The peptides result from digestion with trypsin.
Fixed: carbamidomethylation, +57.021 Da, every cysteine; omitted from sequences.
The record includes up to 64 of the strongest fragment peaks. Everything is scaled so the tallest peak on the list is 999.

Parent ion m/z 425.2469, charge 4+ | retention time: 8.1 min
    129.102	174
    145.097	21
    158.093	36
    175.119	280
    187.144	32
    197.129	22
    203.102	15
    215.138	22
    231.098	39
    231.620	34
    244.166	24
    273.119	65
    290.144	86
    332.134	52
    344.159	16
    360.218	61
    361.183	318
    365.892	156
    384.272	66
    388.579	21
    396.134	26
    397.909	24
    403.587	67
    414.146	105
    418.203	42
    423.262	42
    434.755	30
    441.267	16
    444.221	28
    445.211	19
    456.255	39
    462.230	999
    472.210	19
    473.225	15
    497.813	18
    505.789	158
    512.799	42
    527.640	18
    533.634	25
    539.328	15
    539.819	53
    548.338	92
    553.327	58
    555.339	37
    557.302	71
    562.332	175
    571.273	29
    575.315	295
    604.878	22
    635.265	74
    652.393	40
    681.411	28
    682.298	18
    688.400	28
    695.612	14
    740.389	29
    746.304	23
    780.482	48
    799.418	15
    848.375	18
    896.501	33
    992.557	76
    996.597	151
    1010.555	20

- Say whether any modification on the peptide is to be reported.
  No, none to report.

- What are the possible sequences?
  * VKRPGNKTEILTADR [0.99]

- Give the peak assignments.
  175.119 -> y1, 290.144 -> y2, 361.183 -> y3, 462.230 -> y4, 231.620 -> y4^2+, 575.315 -> y5, 688.400 -> y6, 533.634 -> y14^3+, 384.272 -> b3, 652.393 -> b6, 780.482 -> b7, 441.267 -> b8^2+, 505.789 -> b9^2+, 562.332 -> b10^2+, 158.093 -> y1-NH3, 273.119 -> y2-NH3, 344.159 -> y3-NH3, 444.221 -> y4-H2O, 557.302 -> y5-H2O, 799.418 -> y7-H2O, 992.557 -> b9-H2O, 553.327 -> b10-H2O^2+, 187.144 -> internal LT-CO, 197.129 -> internal LT-H2O, 203.102 -> internal TE-CO, 215.138 -> internal LT, 231.098 -> internal TE

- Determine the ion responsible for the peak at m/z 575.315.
  You are looking at y5 at m/z 575.315, which corresponds to the last 5 residues (LTADR), charge 1+.

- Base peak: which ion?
  The peak at m/z 462.230 is y4: the last 4 residues (TADR), charge 1+.